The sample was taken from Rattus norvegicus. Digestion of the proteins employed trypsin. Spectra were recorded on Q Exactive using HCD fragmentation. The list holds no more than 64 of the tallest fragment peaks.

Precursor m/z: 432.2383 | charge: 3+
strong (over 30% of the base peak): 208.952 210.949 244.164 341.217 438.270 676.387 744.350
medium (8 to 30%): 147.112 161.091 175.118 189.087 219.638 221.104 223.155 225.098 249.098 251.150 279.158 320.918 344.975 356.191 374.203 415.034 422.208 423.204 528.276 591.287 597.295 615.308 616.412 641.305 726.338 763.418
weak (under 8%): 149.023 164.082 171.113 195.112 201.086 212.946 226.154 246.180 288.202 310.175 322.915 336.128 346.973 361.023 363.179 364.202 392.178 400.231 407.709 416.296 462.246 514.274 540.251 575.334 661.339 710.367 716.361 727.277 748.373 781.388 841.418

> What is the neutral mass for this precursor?
M = (m/z − 1.00728) × 3 = 1293.693 Da.

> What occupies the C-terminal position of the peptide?
Lysine, i.e. K.

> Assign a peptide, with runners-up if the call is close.
KGTSPGSELPPPK 0.99

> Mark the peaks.
147.112: y1
171.113: y3++
219.638: y4++
226.154: y2-H2O
244.164: y2
341.217: y3
356.191: b4-H2O
374.203: b4
438.270: y4
528.276: b6
597.295: b7-H2O
615.308: b7
726.338: b8-H2O
744.350: b8

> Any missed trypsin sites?
1 (after K1).

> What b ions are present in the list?
b4, b6, b7 and b8.